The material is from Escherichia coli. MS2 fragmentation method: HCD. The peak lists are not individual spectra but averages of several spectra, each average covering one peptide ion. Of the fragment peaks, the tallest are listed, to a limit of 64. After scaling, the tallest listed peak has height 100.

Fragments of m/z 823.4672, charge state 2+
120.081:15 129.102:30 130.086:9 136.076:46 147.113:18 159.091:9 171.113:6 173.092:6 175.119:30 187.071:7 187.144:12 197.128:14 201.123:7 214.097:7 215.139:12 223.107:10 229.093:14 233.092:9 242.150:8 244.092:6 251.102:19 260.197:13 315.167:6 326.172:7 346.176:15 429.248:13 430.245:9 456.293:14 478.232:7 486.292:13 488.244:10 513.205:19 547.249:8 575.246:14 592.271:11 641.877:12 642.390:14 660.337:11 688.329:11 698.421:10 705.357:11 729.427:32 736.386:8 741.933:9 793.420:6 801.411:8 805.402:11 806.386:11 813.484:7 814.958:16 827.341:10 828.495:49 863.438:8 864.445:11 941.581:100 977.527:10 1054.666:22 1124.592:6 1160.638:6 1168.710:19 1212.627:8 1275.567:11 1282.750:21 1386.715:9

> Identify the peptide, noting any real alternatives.
YSINNIIVSRPEIK
Assignment confidence: very high
Other candidates: nothing close

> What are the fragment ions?
y1-H2O 129.102; y1-NH3 130.086; imm Y 136.076; y1 147.113; internal-SI 201.123; a2 223.107; internal-NN 229.093; b2-H2O 233.092; b2 251.102; y2 260.197; internal-SIN 315.167; b3-H2O 346.176; internal-IVSR 456.293; b4 478.232; y4 486.292; b5-NH3 575.246; b5 592.271; y11 2+ 641.877; y5 642.390; b6-NH3 688.329; y12 2+ 698.421; b6 705.357; y6 729.427; y13 2+ 741.933; b7-NH3 801.411; precursor-NH3 2+ 814.958; y7 828.495; y8 941.581; y9 1054.666; b10 1160.638; y10 1168.710; y11 1282.750